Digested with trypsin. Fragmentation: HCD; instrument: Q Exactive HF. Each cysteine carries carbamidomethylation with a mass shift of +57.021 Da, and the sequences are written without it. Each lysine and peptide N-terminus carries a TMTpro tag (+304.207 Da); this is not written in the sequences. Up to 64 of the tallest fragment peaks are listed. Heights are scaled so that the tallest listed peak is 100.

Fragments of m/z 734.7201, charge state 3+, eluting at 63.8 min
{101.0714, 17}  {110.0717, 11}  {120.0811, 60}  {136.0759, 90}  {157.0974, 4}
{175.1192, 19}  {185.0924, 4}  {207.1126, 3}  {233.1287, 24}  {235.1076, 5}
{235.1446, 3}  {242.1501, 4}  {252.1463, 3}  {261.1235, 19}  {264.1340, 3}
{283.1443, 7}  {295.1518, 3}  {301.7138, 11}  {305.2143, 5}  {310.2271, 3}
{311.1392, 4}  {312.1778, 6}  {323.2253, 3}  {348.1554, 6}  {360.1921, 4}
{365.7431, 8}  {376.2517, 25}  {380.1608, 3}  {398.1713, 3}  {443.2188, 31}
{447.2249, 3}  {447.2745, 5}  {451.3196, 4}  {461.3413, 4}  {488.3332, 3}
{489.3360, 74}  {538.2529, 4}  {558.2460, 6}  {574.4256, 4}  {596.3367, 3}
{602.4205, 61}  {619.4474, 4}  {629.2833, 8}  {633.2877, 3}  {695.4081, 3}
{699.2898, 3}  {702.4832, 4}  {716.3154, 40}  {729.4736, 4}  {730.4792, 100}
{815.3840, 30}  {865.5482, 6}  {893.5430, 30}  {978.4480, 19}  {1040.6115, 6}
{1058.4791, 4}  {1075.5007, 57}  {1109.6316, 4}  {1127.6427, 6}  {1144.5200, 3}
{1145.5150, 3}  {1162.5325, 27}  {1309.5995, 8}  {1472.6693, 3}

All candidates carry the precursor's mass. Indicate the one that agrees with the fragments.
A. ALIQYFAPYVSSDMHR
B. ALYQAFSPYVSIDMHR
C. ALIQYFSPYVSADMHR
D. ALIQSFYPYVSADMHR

(C)
How many b and y ions does each candidate match? 13 for A, 6 for B, 20 for C and 16 for D.

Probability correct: 0.99
Labelled peaks: 101.0714 (immonium Q) | 110.0717 (immonium H) | 120.0811 (immonium F) | 136.0759 (immonium Y) | 157.0974 (int. SP-CO) | 175.1192 (y1) | 185.0924 (int. SP) | 207.1126 (int. FS-CO) | 233.1287 (int. PY-CO) | 235.1076 (int. FS) | 242.1501 (int. IQ) | 261.1235 (int. PY) | 283.1443 (int. YF-CO) | 295.1518 (y2-NH3) | 305.2143 (tag ion) | 311.1392 (int. YF) | 312.1778 (y2) | 348.1554 (int. SPY) | 360.1921 (int. PYV) | 376.2517 (b1) | 380.1608 (int. YFS-H2O) | 398.1713 (int. YFS) | 443.2188 (y3) | 447.2249 (int. SPYV) | 461.3413 (a2) | 489.3360 (b2) | 538.2529 (y9++) | 558.2460 (y4) | 574.4256 (a3) | 602.4205 (b3) | 629.2833 (y5) | 633.2877 (int. PYVSAD) | 699.2898 (y6-NH3) | 702.4832 (a4) | 716.3154 (y6) | 730.4792 (b4) | 815.3840 (y7) | 865.5482 (a5) | 893.5430 (b5) | 978.4480 (y8) | 1040.6115 (b6) | 1058.4791 (y9-NH3) | 1075.5007 (y9) | 1109.6316 (b7-H2O) | 1127.6427 (b7) | 1144.5200 (y10-H2O) | 1145.5150 (y10-NH3) | 1162.5325 (y10) | 1309.5995 (y11) | 1472.6693 (y12)